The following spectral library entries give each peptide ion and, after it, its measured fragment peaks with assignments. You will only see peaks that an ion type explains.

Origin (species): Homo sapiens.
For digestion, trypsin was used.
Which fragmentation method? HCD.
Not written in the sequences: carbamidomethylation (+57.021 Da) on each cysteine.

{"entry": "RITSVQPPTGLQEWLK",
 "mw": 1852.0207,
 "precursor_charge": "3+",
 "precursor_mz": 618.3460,
 "msms": [[685.40, 100, "b6"], [584.82, 75, "y10^2"], [557.34, 43, "b5"], [657.40, 33, "a6"], [458.27, 25, "b4"], [1168.64, 24, "y10"], [1071.58, 22, "y9"], [529.35, 15, "a5"], [575.82, 11, "y10-H2O^2"], [147.11, 10, "y1"], [536.29, 9, "y9^2"], [440.26, 9, "b8^2"], [130.09, 7, "y1-NH3"], [159.09, 7, "imm. W"], [974.54, 6, "y8"], [873.48, 6, "y7"], [129.10, 6, "y1-H2O"], [260.20, 5, "y2"], [466.26, 5, "int. PPTGL"], [668.37, 5, "b6-NH3"], [315.17, 5, "int. SVQ"], [703.38, 5, "y5"], [1053.57, 4, "y9-H2O"], [1150.62, 4, "y10-H2O"], [479.26, 4, "y8-NH3^2"], [594.32, 4, "int. PPTGLQ"], [343.20, 2, "b6^2"], [446.27, 2, "y3"], [416.21, 2, "int. TSVQ"]]}
Probability: 98%

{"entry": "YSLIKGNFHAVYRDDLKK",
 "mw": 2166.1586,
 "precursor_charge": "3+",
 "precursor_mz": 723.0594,
 "msms": [[129.10, 100, "y1-H2O"], [136.08, 41, "imm. Y"], [120.08, 37, "imm. F"], [110.07, 31, "imm. H"], [346.18, 29, "b3-H2O"], [130.09, 24, "y1-NH3"], [147.11, 22, "y1"], [251.10, 18, "b2"], [223.11, 16, "a2"], [845.95, 16, "y14^2"], [781.91, 15, "y13^2"], [233.09, 15, "b2-H2O"], [1107.61, 11, "y9"], [173.13, 9, "int. SL-CO"], [773.41, 9, "y13-H2O^2 13C"], [242.19, 8, "int. IK"], [772.90, 8, "y13-H2O^2"], [1036.58, 7, "y8"], [388.29, 7, "y3"], [201.12, 6, "int. SL"], [275.21, 6, "y2"], [1244.66, 5, "y10"], [364.19, 5, "b3"], [937.51, 4, "y7"], [172.07, 4, "int. GN"], [447.24, 2, "int. KGNF"], [1090.59, 2, "y9-NH3"], [209.10, 2, "int. HA"], [1545.77, 2, "y13-NH3"], [837.45, 2, "y14-NH3^2"], [902.49, 2, "y15^2"]]}
Probability: 99%

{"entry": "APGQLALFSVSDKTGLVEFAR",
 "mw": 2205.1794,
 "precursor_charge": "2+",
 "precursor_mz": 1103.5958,
 "msms": [[1094.58, 100, "prec-H2O^2"], [1408.75, 83, "y13"], [1222.64, 62, "y11"], [175.12, 61, "y1"], [651.39, 58, "b7"], [1555.82, 57, "y14"], [467.26, 49, "b5"], [1019.55, 45, "y19^2"], [1668.91, 43, "y15"], [1739.95, 41, "y16"], [538.30, 40, "b6"], [120.08, 22, "imm. F"], [1068.09, 20, "y20^2"], [283.14, 18, "int. PGQ"], [1020.58, 17, "y9"], [798.46, 16, "b8"], [892.48, 15, "y8"], [870.47, 14, "y16^2"], [885.48, 14, "b9"], [522.27, 14, "y4"], [927.00, 14, "y17^2"], [354.18, 13, "b4"], [623.39, 10, "a7"], [185.13, 10, "int. LA"]]}
Probability: 99%

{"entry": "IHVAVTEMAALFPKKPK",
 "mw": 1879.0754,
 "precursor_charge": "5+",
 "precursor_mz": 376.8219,
 "msms": [[597.40, 100, "y5"], [500.32, 67, "y9^2"], [464.80, 65, "y8^2"], [421.26, 53, "b4"], [520.32, 51, "b5"], [350.22, 49, "b3"], [744.48, 49, "y6"], [120.08, 49, "imm. F"], [372.74, 48, "y6^2"], [251.15, 44, "b2"], [129.10, 41, "y1-H2O"], [226.15, 40, "y2-H2O"], [299.21, 35, "y5^2"], [354.25, 18, "y3-H2O"], [621.37, 17, "b6"], [256.16, 17, "int. AAL"], [244.17, 15, "y2"], [603.36, 14, "b6-H2O"], [372.26, 11, "y3"], [429.79, 10, "y7^2 13C"], [366.71, 9, "b7-H2O^2"], [429.28, 9, "y7^2"], [274.12, 9, "int. MAA"]]}
Probability: 99%

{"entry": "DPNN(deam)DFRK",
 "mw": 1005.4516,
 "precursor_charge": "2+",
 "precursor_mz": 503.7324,
 "msms": [[446.22, 100, "y7^2"], [794.38, 51, "y6"], [185.09, 41, "a2"], [680.34, 23, "y5"], [437.71, 22, "y7-NH3^2"], [450.28, 19, "y3"], [495.22, 17, "prec-NH3^2"], [213.09, 15, "b2"], [777.35, 11, "y6-NH3"], [129.10, 11, "y1-H2O"], [565.31, 11, "y4"], [147.11, 10, "y1"], [212.10, 9, "int. PN"], [494.73, 9, "prec-H2O^2"], [891.43, 8, "y7"], [397.70, 7, "y6^2"], [437.21, 6, "y7-H2O^2"], [130.09, 6, "y1-NH3"], [327.13, 5, "b3"], [776.37, 5, "y6-H2O"], [442.16, 4, "b4"], [195.08, 4, "b2-H2O"], [310.10, 4, "b3-NH3"], [389.18, 3, "y6-NH3^2"], [662.32, 2, "y5-H2O"], [303.22, 2, "y2"]]}
Probability: 99%